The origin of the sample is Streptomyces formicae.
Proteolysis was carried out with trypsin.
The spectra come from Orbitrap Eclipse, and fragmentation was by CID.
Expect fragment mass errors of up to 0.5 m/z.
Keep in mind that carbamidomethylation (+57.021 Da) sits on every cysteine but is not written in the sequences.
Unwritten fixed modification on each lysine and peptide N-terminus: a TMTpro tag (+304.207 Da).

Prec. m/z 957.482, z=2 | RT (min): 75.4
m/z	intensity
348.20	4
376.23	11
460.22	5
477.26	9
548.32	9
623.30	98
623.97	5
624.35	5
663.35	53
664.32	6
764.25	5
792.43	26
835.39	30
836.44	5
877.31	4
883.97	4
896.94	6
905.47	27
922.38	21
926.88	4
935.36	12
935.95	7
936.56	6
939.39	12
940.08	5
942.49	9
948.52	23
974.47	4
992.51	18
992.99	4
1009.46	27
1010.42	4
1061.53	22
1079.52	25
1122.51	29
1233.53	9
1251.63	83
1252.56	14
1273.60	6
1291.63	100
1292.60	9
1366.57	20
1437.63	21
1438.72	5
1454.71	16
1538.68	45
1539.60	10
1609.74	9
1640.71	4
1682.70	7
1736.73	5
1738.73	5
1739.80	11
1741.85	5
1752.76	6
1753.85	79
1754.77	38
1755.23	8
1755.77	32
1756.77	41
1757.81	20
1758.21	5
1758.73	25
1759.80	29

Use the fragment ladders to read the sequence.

Converting the precursor at m/z 957.482 (2+) to neutral mass gives 1912.949 Da.

Reading the y ions from the C-terminus, with water plus a proton (19.018) as the start:
y ion 460.22: +441.20 = a gap that this step does not resolve
y ion 623.30: +163.08 = Y
y ion 835.39: +212.09 = tentatively D + P, or L/I + V, order unknown
y ion 922.38: +86.99 = S
y ion 1009.46: +87.08 = S
y ion 1122.51: +113.05 = L/I
y ion 1251.63: +129.12 = E
y ion 1366.57: +114.94 = D
y ion 1437.63: +71.06 = A
y ion 1538.68: +101.05 = T
Remaining mass between the last y ion and MH+: 375.28 = A with the terminal +304.21

Start at 1.007 (a proton) and follow the b series from the N-terminus:
b1 376.23: +375.22 = A with the terminal +304.21
b2 477.26: +101.03 = T
b3 548.32: +71.06 = A
b4 663.35: +115.03 = D
b5 792.43: +129.08 = E
b6 905.47: +113.04 = L/I
b7 992.51: +87.04 = S
b8 1079.52: +87.01 = S
b10 1291.63: +212.11 = tentatively D + P, or L/I + V, order unknown
b11 1454.71: +163.08 = Y
b12 1640.71: +186.00 = W
b13 1739.80: +99.09 = V
From the last b ion to the whole peptide (MH+, less water): 156.15 = R

Putting the steps together: ATADELSS{212.11}YWVR. This is not a full sequence. Leu and Ile weigh the same, so both are written L.

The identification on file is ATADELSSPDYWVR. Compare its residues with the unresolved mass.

Gap 212.11 -> PD (212.080)
The peptide's calculated mass is 1912.949 Da.

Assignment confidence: 99%
Fragment ions: a1+ 348.20, b1+ 376.23, y3+ 460.22, b2+ 477.26, b3+ 548.32, y4+ 623.30, b4+ 663.35, b4+ isotope 664.32, a5+ 764.25, b5+ 792.43, y6+ 835.39, y6+ isotope 836.44, b6+ 905.47, y7+ 922.38, precursor-H2O++ 948.52, b7-H2O+ 974.47, b7+ 992.51, y8+ 1009.46, y8+ isotope 1010.42, b8-H2O+ 1061.53, b8+ 1079.52, y9+ 1122.51, y10-H2O+ 1233.53, y10+ 1251.63, y10+ isotope 1252.56, b10-H2O+ 1273.60, b10+ 1291.63, b10+ isotope 1292.60, y11+ 1366.57, y12+ 1437.63, y12+ isotope 1438.72, b11+ 1454.71, y13+ 1538.68, y13+ isotope 1539.60, b12+ 1640.71, b13+ 1739.80